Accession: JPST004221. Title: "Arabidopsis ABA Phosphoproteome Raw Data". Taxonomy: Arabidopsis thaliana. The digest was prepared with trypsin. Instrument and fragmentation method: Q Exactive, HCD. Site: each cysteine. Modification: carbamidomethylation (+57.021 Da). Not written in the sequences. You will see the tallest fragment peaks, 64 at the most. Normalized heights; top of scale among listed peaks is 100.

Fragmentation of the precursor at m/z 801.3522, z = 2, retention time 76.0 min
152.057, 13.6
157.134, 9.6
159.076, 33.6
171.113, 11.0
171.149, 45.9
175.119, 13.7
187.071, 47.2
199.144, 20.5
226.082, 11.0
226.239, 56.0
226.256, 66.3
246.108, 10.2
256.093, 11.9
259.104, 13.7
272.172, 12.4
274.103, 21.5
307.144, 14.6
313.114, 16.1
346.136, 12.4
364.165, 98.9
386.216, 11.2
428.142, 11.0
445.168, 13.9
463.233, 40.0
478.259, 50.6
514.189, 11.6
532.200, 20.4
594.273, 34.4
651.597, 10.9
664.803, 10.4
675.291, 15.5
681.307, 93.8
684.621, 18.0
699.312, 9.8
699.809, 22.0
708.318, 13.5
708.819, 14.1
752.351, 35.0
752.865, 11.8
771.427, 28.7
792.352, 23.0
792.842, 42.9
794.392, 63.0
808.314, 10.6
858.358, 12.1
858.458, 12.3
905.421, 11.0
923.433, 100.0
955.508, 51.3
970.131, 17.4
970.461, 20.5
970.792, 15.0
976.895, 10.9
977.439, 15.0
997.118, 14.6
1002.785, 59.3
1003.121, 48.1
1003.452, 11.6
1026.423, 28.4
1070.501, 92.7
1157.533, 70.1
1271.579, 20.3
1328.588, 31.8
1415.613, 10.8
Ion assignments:
y(8): 923.433
y(3): 364.165
y(6): 681.307
y(9): 1070.501
y(10): 1157.533
y(7): 794.392
b(2): 187.071
prec-NH3++: 792.842
y(4): 463.233
y(5): 594.273
a(2): 159.076
y(12): 1328.588
prec-H2O++: 792.352
y(13)-NH3++: 699.809
b(3): 274.103
b(6): 532.200
y(11): 1271.579
b(4)-H2O: 313.114
y(2): 307.144
y(13)++ M+1: 708.819
b(5): 445.168
int SGN: 259.104
y(13)++: 708.318
int SGNS: 346.136
b(3)-H2O: 256.093
b(6)-H2O: 514.189
b(5)-NH3: 428.142
y(8)-H2O: 905.421
b(8): 808.314
y(12)++: 664.803
a(3): 246.108
y(13)-H2O++: 699.312
ID: DASGNSFELSMVGCK
Confidence: confident
PTMs: only the fixed ones
Chemical formula: C65H104N18O25S2
Monoisotopic mass: 1600.6861 Da
Share of listed intensity explained: 57%
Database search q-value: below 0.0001
Measured neutral mass: 1600.690 Da
Order taken from the database: D1-A2, C14-K15